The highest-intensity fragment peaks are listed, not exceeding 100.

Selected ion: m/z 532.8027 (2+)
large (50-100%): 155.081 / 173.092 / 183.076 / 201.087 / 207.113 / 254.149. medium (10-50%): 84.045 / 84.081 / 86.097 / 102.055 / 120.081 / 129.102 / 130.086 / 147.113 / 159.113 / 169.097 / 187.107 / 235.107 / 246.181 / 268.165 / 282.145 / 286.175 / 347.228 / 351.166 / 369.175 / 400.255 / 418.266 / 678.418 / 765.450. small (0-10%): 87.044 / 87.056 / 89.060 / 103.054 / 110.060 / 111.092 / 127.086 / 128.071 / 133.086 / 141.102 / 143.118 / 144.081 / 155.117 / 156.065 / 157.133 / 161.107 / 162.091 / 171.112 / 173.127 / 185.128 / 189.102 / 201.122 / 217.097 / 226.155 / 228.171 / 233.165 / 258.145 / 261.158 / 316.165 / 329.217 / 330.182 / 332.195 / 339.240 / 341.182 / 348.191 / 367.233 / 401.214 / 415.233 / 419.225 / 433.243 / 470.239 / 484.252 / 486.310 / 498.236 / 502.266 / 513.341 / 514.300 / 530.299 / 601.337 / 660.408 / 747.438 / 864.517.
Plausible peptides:
#1 EAVSFLATVK [very high]
Mods: none
Monoisotopic mass: 1063.5914 Da
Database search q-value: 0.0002
From protein: Dihydrolipoyllysine-residue succinyltransferase component of 2-oxoglutarate dehydrogenase complex (sucB, A0A0B6AH74)
Observed mass: 1063.591 Da
Order taken from the database: E1-A2, F5-L6
Assigned peaks: 84.045 [Imm-E-H2O], 84.081 [Imm-K-NH3], 86.097 [Imm-L/I], 102.055 [a1], 120.081 [Imm-F], 129.102 [y1-H2O], 130.086 [y1-NH3], 143.118 [internal AV-CO], 147.113 [y1], 157.133 [internal LA-CO], 159.113 [internal VS-CO], 169.097 [internal VS-H2O], 171.112 [internal AV], 173.092 [a2], 173.127 [internal TV-CO], 183.076 [b2-H2O], 185.128 [internal LA], 187.107 [internal VS], 201.087 [b2], 201.122 [internal TV], 207.113 [internal SF-CO], 217.097 [internal SF-H2O], 228.171 [y2-H2O], 233.165 [internal FL-CO], 235.107 [internal SF], 246.181 [y2], 258.145 [internal AVS], 261.158 [internal FL], 268.165 [internal LAT-H2O], 282.145 [b3-H2O], 286.175 [internal LAT], 329.217 [y3-H2O], 330.182 [internal SFL-H2O], 332.195 [internal FLA], 347.228 [y3], 348.191 [internal SFL], 369.175 [b4-H2O], 400.255 [y4-H2O], 418.266 [y4], 419.225 [internal SFLA], 433.243 [internal FLAT], 513.341 [y5-H2O], 660.408 [y6-H2O], 678.418 [y6], 747.438 [y7-H2O], 765.450 [y7], 864.517 [y8]

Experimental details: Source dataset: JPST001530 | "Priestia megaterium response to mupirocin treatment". Source species: Priestia megaterium NBRC 15308 = ATCC 14581. Sample details: strain: NBRC 15308 (ATCC 14581). The sample was digested using trypsin. Spectrometer: Q Exactive.